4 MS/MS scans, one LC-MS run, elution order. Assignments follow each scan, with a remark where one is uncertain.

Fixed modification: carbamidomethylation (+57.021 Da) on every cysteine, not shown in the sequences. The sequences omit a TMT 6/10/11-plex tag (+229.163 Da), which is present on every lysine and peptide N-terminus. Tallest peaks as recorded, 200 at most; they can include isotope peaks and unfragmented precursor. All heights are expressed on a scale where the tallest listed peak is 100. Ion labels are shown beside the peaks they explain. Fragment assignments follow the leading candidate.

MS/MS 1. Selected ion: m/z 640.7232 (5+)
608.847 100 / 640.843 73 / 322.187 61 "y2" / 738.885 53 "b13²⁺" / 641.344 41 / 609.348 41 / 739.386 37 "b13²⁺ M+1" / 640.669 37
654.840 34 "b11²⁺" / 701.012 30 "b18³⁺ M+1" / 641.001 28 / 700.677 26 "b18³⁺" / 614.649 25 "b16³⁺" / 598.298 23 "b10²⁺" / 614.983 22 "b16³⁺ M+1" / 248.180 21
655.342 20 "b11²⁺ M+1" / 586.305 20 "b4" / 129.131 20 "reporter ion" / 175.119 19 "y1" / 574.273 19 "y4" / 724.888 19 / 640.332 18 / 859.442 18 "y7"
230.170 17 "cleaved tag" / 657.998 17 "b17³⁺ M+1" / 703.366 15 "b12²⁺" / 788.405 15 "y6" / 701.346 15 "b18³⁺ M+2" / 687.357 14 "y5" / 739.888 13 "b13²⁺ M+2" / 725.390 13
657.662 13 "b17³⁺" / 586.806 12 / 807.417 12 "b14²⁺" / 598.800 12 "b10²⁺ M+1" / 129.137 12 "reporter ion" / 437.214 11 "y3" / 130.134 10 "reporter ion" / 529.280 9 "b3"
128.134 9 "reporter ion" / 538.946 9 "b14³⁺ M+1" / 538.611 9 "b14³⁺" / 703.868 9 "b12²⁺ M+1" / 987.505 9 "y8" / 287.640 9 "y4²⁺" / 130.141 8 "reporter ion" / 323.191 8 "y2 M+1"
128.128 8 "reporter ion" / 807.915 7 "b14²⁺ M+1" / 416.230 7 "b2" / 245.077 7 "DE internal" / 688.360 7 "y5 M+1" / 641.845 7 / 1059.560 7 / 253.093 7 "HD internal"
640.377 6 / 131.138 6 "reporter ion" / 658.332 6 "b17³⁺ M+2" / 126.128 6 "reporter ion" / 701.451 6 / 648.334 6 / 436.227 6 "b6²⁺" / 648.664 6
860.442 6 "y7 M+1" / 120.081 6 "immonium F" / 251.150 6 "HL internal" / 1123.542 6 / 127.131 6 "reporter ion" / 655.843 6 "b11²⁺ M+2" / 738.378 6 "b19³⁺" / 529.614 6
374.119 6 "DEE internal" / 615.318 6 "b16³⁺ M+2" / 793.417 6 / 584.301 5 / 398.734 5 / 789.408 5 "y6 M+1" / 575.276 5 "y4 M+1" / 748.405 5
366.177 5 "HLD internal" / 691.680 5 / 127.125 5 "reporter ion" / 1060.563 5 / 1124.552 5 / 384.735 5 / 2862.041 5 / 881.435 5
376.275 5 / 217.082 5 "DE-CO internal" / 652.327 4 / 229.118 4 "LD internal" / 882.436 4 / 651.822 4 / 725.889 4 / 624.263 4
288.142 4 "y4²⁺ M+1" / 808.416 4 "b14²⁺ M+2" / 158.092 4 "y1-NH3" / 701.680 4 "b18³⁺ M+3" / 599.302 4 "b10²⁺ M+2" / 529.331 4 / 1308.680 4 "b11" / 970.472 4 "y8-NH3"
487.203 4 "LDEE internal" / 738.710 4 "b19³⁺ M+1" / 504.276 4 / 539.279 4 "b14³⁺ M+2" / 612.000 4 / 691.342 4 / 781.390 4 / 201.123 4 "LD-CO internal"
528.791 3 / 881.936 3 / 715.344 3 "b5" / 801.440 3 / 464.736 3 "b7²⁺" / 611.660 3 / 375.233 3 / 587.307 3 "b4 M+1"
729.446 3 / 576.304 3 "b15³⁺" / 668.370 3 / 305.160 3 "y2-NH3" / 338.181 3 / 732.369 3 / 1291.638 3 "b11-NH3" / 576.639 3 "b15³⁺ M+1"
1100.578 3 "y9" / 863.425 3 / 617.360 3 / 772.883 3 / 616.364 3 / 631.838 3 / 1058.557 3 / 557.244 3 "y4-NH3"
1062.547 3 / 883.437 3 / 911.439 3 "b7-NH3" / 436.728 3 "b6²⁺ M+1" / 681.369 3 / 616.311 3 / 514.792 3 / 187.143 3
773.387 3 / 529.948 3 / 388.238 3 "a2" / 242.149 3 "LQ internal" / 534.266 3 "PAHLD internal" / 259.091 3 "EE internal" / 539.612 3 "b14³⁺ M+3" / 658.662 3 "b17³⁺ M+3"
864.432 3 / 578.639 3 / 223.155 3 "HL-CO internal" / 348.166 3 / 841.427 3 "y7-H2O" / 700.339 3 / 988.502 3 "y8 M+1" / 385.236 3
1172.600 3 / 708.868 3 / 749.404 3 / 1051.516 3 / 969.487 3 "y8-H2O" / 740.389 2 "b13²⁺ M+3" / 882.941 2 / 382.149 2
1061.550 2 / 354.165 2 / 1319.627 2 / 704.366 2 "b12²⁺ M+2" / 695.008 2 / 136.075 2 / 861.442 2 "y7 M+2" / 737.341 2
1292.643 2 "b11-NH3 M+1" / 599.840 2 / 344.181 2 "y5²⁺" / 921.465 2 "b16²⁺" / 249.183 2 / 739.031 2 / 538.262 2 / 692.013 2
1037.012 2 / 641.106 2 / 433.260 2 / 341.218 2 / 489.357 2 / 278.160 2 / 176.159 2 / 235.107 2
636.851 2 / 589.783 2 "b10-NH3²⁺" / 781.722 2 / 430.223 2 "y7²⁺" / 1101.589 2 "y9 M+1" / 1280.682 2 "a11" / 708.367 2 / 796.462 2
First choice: GEP(ox)GERGPP(ox)GLPAHLDEELQATLHDFR - 70%; another sequence or form - 30%

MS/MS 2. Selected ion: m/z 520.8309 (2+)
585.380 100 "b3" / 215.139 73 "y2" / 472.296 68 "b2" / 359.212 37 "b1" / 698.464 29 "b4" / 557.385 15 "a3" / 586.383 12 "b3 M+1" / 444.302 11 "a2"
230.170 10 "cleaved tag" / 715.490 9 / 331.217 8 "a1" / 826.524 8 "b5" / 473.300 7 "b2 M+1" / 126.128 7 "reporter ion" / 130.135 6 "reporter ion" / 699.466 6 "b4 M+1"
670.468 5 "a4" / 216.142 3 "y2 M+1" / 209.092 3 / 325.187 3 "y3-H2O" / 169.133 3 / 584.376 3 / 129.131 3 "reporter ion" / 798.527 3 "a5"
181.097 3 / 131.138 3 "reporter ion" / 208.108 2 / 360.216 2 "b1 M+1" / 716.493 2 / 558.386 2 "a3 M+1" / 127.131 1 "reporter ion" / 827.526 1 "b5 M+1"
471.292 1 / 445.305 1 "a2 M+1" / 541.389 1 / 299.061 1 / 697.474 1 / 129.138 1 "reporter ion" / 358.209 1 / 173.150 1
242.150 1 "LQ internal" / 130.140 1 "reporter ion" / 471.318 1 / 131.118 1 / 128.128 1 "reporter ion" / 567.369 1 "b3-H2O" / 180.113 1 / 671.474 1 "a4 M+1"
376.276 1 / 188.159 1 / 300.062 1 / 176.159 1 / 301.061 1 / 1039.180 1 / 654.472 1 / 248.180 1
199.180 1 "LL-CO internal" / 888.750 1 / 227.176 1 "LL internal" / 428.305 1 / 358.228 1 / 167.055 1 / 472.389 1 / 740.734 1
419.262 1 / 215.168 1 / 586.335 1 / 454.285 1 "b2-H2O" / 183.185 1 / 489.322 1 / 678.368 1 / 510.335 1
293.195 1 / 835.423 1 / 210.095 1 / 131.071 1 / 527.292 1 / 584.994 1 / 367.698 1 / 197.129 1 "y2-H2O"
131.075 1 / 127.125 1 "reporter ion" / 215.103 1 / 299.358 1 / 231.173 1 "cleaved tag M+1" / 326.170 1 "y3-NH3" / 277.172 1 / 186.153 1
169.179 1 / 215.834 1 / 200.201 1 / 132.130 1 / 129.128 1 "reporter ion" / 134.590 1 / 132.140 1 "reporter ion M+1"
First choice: ELLLQPV - 95%
Theoretical neutral mass: 1039.6480 Da
Share of listed intensity explained: 90%
Bond coverage: 5 of 6

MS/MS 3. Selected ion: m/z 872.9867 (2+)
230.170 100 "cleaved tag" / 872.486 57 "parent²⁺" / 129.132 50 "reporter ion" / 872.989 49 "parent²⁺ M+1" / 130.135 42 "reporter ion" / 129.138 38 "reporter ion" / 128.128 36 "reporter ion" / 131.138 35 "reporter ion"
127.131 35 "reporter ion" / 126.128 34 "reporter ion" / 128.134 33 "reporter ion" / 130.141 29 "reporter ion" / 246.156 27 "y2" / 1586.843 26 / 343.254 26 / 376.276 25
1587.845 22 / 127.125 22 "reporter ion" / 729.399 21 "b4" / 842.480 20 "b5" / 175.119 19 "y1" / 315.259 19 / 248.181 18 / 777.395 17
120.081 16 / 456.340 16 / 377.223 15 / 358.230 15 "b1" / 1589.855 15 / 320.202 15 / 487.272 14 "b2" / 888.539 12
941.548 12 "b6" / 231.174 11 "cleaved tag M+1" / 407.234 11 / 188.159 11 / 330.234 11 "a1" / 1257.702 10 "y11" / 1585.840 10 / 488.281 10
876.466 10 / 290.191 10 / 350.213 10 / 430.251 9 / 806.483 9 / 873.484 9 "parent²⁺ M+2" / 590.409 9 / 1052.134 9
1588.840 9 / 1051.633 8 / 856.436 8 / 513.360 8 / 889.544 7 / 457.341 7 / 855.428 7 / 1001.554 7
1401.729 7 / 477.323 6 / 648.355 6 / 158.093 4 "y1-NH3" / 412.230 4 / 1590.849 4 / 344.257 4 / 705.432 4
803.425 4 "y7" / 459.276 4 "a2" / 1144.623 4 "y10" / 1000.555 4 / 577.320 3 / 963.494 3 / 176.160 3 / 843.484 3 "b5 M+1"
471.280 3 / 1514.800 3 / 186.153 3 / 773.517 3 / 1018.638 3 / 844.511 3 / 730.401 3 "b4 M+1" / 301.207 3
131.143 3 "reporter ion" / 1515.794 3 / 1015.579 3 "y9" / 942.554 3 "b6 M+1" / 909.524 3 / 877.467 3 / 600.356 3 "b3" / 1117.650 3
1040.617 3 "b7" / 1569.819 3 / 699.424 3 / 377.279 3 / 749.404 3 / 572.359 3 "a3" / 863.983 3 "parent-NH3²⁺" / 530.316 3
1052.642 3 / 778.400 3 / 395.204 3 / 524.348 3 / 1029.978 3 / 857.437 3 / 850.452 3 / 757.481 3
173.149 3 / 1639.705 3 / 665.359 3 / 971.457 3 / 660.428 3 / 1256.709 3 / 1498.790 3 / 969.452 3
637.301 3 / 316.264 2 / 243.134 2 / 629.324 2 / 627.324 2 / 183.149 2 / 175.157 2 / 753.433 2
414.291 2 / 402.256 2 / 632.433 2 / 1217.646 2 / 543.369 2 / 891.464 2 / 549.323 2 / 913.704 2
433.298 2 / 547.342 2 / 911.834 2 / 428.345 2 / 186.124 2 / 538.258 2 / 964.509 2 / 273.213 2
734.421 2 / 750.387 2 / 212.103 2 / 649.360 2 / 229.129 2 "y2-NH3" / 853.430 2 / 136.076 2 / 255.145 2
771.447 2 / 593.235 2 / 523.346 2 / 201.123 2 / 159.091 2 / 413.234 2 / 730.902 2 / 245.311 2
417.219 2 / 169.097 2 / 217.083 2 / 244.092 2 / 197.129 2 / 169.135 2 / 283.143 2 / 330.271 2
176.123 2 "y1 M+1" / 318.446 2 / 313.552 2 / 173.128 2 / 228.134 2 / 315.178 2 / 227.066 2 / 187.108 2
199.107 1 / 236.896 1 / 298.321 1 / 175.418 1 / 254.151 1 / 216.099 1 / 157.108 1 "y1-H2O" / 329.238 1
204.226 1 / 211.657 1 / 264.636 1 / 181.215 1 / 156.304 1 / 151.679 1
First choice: QELELVVSELEAR with an M+1 precursor - 99%
Theoretical neutral mass: 1742.9617 Da
Share of listed intensity explained: 53%
Bond coverage: 9 of 12

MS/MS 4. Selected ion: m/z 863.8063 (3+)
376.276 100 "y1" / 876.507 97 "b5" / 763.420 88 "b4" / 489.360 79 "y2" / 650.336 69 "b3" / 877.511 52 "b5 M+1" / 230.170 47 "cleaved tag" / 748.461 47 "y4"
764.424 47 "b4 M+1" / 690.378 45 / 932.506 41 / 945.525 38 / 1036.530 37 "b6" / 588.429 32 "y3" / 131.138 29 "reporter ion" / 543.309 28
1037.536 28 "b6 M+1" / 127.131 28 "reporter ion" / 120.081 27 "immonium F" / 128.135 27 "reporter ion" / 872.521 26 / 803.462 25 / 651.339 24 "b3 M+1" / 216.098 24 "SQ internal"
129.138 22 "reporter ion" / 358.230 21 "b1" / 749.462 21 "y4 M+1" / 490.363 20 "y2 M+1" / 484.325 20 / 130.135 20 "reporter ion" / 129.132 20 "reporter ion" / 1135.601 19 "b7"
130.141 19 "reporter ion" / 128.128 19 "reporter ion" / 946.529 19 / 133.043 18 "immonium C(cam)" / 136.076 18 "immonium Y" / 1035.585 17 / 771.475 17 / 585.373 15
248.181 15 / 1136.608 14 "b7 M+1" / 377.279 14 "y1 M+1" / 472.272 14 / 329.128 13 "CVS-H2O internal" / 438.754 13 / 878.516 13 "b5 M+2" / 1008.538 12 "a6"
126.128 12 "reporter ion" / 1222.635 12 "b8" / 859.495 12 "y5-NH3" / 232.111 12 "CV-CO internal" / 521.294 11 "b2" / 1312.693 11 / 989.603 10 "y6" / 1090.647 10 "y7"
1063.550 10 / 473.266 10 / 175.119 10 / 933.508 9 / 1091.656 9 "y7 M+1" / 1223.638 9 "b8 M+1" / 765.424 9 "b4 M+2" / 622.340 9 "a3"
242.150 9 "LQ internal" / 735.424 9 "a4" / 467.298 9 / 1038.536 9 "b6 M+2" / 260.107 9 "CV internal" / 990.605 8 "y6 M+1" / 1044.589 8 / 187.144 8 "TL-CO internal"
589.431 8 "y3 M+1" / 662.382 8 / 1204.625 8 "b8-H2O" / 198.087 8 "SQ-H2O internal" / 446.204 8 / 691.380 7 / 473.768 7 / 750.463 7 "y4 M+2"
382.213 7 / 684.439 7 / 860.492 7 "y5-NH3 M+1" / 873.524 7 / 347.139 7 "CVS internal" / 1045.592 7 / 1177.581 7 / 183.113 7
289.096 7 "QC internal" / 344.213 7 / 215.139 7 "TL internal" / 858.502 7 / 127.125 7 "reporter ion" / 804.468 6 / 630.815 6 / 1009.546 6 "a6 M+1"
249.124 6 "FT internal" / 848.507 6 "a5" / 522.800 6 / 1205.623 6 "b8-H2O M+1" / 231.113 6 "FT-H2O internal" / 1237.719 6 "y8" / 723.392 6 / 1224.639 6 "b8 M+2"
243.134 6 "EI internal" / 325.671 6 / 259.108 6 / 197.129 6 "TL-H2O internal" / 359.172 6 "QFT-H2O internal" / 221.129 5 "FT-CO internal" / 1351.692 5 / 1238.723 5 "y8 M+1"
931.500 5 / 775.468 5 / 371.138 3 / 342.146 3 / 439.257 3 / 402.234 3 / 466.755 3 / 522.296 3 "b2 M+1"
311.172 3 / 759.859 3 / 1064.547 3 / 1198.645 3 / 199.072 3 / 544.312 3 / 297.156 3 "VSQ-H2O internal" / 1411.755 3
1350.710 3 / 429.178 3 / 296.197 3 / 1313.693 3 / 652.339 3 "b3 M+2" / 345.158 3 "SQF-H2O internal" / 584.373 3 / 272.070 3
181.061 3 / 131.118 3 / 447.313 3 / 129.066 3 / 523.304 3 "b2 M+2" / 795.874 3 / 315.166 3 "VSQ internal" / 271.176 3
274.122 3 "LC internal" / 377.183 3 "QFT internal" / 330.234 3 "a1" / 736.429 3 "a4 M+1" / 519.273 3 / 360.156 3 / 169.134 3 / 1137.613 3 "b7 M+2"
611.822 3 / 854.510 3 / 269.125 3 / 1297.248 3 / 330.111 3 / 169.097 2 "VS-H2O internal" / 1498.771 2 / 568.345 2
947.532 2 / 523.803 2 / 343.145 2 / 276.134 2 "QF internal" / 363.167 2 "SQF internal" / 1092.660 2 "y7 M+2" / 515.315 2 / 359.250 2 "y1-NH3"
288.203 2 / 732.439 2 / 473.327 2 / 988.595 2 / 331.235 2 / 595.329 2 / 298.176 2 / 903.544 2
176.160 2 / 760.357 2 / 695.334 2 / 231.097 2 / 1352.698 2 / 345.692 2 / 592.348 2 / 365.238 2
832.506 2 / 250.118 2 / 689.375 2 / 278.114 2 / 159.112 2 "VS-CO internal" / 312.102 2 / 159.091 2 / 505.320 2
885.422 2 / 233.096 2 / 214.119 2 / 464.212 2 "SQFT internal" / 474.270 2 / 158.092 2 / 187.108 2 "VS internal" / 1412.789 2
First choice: QYEILCVSQFTLQCVLK with an M+2 precursor - 98%
Theoretical neutral mass: 2586.3955 Da
Share of listed intensity explained: 68%
Bond coverage: 15 of 16

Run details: The specimen is from Homo sapiens. Recorded for this sample: material: lung tissue; clinical group: never-smoker lung adenocarcinoma without EGFR or ALK alteration; extract: tryptic peptides, high-pH reversed-phase fraction, global proteome; fraction: 21. Proteolytic enzyme: trypsin. The peptide ions were fragmented by HCD; the mass spectrometer was Q Exactive.